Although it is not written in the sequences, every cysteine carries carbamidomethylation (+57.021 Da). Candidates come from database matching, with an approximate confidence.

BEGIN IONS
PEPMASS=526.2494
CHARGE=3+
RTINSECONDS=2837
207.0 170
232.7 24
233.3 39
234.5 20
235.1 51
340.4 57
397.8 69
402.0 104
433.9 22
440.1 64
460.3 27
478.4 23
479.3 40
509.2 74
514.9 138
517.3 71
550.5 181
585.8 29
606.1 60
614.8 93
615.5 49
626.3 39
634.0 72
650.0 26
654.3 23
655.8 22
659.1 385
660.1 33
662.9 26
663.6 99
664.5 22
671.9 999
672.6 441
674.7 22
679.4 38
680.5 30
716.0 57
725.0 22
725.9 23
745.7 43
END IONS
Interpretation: SFNEAAYN(+0.98)GAEKFK (confidence 90%)
Molecular formula: C71H101N17O24 | Monoisotopic mass: 1575.7205 Da | Precursor error: +3.7 ppm | Matched intensity: 49% | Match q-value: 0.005 | Stretches of unproven order: S1-F2, G9-F13
Assignments: a2 (207.0), b2 (235.1), y7(2+) (397.8), b4-H2O (460.3), y8(2+) (479.3), y9(2+) (514.9), y10(2+) (550.5), y11(2+) (614.8), y12(2+) (671.9), y6 (679.4), b13(2+) (716.0)

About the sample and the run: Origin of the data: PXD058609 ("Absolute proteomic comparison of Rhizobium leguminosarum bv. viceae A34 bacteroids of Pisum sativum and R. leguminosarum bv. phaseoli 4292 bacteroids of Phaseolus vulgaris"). Recorded for this sample: material: root nodule bacteroids. Digestion: trypsin. Mass spectrometer: LTQ Orbitrap. Fragmentation method: CID. Low-resolution MS/MS; allow 0.5 m/z on fragment masses.